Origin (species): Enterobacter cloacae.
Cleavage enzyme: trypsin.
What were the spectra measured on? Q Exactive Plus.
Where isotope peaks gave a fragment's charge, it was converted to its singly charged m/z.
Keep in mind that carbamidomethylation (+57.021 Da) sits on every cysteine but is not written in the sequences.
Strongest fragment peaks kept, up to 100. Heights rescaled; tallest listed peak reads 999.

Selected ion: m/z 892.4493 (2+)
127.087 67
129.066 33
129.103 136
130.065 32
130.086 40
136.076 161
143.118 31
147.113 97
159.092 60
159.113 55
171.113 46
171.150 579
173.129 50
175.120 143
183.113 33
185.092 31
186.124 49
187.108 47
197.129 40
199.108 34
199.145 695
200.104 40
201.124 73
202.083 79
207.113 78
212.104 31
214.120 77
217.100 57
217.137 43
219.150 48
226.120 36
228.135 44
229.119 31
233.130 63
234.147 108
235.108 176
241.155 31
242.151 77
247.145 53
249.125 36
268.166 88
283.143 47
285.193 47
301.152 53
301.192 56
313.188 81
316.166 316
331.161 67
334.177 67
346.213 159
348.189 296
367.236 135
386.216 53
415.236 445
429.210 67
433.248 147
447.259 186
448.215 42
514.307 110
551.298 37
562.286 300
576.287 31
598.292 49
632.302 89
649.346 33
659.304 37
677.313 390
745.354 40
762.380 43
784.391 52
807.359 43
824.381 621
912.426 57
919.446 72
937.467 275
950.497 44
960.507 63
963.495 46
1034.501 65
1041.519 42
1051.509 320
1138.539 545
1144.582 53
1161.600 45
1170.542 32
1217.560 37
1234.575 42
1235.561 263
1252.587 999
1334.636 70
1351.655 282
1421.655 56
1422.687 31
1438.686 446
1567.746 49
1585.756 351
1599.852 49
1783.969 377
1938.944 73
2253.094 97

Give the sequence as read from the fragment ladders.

Taking the precursor at m/z 892.4493 with its charge of 2+, we get a neutral mass of 1782.884 Da.

y series | from C-terminus | start H2O + H+ (19.018):
y1 147.113: +128.095 = K
y2 234.147: +87.034 = S
y3 348.189: +114.042 = N
y4 447.259: +99.070 = V
y5 562.286: +115.027 = D
y6 677.313: +115.027 = D
y7 824.381: +147.068 = F
y8 937.467: +113.086 = L/I
y9 1051.509: +114.042 = N
y10 1138.539: +87.030 = S
y11 1252.587: +114.048 = N
y12 1351.655: +99.068 = V
y13 1438.686: +87.031 = S
y14 1585.756: +147.070 = F
From the final y ion to the full peptide (MH+): 198.14 = a gap consistent with V + V

From the N-terminus, the b series, with one proton (1.007) as its origin:
b2 199.145: +198.138 = a gap consistent with V + V
b3 346.213: +147.068 = F
b4 433.248: +87.035 = S

Together the steps give (198.138 Da)FSVNSNLFDDVNSK, with each open stretch written as its mass. L = Leu or Ile.

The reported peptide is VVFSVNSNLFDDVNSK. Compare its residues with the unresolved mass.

VV weighs 198.137, for the gap of 198.138.
Its calculated mass is 1782.879 Da, and the precursor gives 1782.884.

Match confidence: very strong
Interpreted peaks: 129.103 y1-H2O, 130.086 y1-NH3, 147.113 y1, 159.113 internal SV-CO, 171.150 a2, 186.124 internal VN-CO, 187.108 internal SV, 199.145 b2, 202.083 internal NS, 207.113 internal FS-CO, 214.120 internal VN, 217.100 internal FS-H2O, 219.150 internal VF-CO, 228.135 internal NL, 234.147 y2, 235.108 internal FS, 247.145 internal VF, 283.143 internal SVN-H2O, 301.152 internal SVN, 316.166 internal VFS-H2O, 331.161 y3-NH3, 334.177 internal VFS, 346.213 b3, 348.189 y3, 415.236 b4-H2O, 429.210 internal NSNL, 433.248 b4, 447.259 y4, 448.215 internal FSVN, 514.307 b5-H2O, 562.286 y5, 659.304 y6-H2O, 677.313 y6, 807.359 y7-NH3, 824.381 y7, 937.467 y8, 1051.509 y9, 1138.539 y10, 1234.575 y11-H2O, 1235.561 y11-NH3, 1252.587 y11, 1334.636 y12-NH3, 1351.655 y12, 1421.655 y13-NH3, 1438.686 y13, 1567.746 y14-H2O, 1585.756 y14